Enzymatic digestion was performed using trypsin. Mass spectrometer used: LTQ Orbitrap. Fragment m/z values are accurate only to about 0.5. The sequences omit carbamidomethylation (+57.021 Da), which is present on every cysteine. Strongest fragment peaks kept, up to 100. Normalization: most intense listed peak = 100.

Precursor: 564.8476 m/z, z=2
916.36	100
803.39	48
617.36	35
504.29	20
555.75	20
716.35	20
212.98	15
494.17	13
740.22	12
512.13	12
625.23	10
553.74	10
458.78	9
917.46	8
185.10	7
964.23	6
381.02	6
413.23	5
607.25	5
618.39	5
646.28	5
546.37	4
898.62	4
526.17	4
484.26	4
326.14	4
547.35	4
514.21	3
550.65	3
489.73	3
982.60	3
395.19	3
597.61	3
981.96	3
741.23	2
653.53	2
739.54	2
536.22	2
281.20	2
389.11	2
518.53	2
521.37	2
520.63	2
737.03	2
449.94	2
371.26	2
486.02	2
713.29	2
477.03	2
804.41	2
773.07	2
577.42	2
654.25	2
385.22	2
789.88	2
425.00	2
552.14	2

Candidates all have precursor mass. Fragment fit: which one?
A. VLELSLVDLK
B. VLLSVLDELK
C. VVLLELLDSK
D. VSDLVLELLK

VLLSVLDELK, option B.

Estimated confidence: 99%
Ions assigned: 185.10 (a2) | 212.98 (b2) | 326.14 (b3) | 389.11 (y3) | 395.19 (b4-H2O) | 413.23 (b4) | 458.78 (y8++) | 484.26 (a5) | 494.17 (b5-H2O) | 504.29 (y4) | 512.13 (b5) | 555.75 (p-H2O++) | 607.25 (b6-H2O) | 617.36 (y5) | 618.39 (y5 iso1) | 625.23 (b6) | 716.35 (y6) | 740.22 (b7) | 741.23 (b7 iso1) | 803.39 (y7) | 804.41 (y7 iso1) | 916.36 (y8) | 917.46 (y8 iso1) | 982.60 (b9)